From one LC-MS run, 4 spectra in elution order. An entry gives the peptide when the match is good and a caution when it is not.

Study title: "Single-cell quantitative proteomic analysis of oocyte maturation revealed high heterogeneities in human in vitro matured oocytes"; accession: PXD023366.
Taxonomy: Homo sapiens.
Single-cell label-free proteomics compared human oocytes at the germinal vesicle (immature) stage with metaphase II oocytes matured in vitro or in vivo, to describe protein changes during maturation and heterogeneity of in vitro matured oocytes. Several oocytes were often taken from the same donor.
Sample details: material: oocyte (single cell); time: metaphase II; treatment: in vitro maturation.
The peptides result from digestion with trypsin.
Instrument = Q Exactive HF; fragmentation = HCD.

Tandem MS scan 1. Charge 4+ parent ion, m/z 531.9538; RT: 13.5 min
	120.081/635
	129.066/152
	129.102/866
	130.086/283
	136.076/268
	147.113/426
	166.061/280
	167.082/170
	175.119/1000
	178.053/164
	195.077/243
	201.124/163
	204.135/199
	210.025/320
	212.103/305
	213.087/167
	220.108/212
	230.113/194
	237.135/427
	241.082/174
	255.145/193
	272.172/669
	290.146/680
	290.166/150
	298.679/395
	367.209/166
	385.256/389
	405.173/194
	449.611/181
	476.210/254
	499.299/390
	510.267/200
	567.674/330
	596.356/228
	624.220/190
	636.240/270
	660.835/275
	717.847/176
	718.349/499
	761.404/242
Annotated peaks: y1 = 175.119, y2 = 290.146, b2 = 237.135, b9^2 = 567.674, y5 = 636.240, y4 = 476.210, y3 = 405.173, b10^2 = 624.220
Sequences that fit: {"VHTEC[+57.0215]C[+57.0215]HGDLLEC[+57.0215]ADDR with a calcium ion in place of two protons (+37.947 Da); the site is not settled": 0.90}

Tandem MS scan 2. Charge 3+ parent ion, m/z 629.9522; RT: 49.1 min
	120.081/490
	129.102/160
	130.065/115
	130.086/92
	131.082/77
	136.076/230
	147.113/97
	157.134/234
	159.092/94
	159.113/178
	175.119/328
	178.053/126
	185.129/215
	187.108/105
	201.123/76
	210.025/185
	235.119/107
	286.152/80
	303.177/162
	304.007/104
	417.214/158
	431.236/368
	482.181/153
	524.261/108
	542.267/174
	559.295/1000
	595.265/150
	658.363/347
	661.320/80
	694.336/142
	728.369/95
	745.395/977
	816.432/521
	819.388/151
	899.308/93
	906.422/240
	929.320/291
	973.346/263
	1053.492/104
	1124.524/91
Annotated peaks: y4 = 559.295, y6 = 745.395, y7 = 816.432, immonium F = 120.081, y3 = 431.236, y5 = 658.363, y1 = 175.119, b9 = 973.346, a2 = 157.134, b2 = 185.129, int SV-CO = 159.113, y4-NH3 = 542.267, y2 = 303.177, int SV = 187.108, y6-NH3 = 728.369, y2-NH3 = 286.152, int SL = 201.123
Sequences that fit: {"IATSLDGFDVASVQQQR with an iron(III) ion in place of three protons (+52.911 Da) (unlocalised)": 0.90}

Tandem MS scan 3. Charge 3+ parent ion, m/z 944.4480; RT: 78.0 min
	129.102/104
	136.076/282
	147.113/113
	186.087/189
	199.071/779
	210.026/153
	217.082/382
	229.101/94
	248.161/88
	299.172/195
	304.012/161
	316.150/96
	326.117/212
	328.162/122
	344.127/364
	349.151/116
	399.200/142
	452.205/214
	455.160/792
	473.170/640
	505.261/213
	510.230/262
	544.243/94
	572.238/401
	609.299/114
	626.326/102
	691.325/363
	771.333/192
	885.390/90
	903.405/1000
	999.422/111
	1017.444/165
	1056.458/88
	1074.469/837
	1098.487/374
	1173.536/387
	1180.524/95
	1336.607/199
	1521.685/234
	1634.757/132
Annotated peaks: y9 = 903.405, y11 = 1074.469, b4-H2O = 455.160, int SE-H2O = 199.071, b4 = 473.170, b5 = 572.238, y12 = 1173.536, int SE = 217.082, b10 = 1098.487, b3 = 344.127, y7 = 691.325, immonium Y = 136.076, y15 = 1521.685, y9^2 = 452.205, y5 = 505.261, b3-H2O = 326.117, y13 = 1336.607, int VQA = 299.172, b7 = 771.333, int AN = 186.087, y10 = 1017.444, int ANNV = 399.200, y16 = 1634.757, int NNV = 328.162, int GQY = 349.151, y1 = 147.113, b9 = 999.422, y1-H2O = 129.102, int SEV = 316.150, b11-NH3 = 1180.524, a2 = 229.101, a5 = 544.243, y2 = 248.161, y11-H2O = 1056.458
Sequences that fit: {"C[+39.9949]ISEVQANNVVLGQYVGNPDGEGEATK": 0.70}

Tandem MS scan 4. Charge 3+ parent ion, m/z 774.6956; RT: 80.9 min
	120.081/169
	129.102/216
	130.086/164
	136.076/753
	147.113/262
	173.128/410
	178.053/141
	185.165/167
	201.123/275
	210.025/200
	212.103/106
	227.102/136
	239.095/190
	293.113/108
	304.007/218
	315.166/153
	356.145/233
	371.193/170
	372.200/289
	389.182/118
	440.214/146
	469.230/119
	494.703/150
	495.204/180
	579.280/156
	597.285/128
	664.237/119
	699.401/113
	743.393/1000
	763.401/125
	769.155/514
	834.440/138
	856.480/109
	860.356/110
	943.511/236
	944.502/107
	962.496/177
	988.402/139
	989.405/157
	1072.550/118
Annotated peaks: y6 = 743.393, immonium Y = 136.076, y6^2 = 372.200, y1 = 147.113, y8 = 943.511, int PEE = 356.145, y1-H2O = 129.102, int ELQ = 371.193, y1-NH3 = 130.086, b10 iso1 = 989.405, b10 = 988.402, int PEELQ = 597.285, int LPEE = 469.230, y9 = 1072.550, y7 = 856.480, int GPG = 212.103
Sequences that fit: {"LGPGGLDPVEVYESLPEELQK + an iron(III) ion in place of three protons (+52.911 Da) (site open)": 0.40}